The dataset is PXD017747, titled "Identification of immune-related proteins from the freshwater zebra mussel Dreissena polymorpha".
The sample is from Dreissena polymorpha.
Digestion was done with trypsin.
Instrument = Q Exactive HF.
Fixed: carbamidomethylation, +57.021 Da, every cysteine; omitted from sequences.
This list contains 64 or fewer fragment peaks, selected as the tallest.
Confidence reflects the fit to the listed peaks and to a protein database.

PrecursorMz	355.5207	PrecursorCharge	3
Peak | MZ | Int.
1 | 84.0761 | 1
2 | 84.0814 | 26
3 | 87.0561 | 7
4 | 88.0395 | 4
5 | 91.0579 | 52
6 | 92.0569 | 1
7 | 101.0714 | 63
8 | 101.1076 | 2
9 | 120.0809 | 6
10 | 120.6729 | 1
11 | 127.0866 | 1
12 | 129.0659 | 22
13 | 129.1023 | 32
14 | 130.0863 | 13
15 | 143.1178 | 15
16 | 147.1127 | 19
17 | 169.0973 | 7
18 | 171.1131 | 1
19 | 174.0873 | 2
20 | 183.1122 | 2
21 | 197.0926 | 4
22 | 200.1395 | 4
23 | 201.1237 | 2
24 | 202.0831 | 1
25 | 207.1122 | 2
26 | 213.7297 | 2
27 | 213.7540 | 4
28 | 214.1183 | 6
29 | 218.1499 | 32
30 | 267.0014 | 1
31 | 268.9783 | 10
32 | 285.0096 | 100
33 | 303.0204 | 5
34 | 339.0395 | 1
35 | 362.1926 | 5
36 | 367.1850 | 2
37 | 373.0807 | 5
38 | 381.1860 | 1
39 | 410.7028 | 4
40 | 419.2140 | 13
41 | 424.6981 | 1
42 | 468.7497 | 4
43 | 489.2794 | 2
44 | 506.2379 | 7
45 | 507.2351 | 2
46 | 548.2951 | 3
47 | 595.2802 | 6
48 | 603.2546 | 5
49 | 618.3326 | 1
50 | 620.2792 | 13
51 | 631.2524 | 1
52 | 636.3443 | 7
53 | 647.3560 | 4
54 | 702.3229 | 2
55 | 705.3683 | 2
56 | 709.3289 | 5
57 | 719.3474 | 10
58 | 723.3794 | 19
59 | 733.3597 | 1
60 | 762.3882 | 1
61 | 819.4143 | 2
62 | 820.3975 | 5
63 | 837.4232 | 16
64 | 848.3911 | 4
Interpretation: GAVNSFRDAK
Reliability: firm
PTMs: none; Elemental formula: C45H73N15O15; Monoisotopic mass: 1063.5411 Da; Bond coverage: 7 of 9; Observed mass: 1063.540 Da; Residues the ladder does not order: G1-A2, R7-D8
Ion assignments: K-NH3 immonium (84.0814), N immonium (87.0561), D immonium (88.0395), a2 (101.0714), K immonium (101.1076), F immonium (120.0809), b2 (129.0659), y1-H2O (129.1023), y1-NH3 (130.0863), y1 (147.1127), a3 (200.1395), y2-NH3 (201.1237), y2 (218.1499), y6++ (362.1926), y7-NH3++ (410.7028), y7++ (419.2140), y8++ (468.7497), y4 (489.2794), SFRD internal (506.2379), y5-H2O (618.3326), y5 (636.3443), y6-H2O (705.3683), y6 (723.3794), y7-H2O (819.4143), y7-NH3 (820.3975), y7 (837.4232)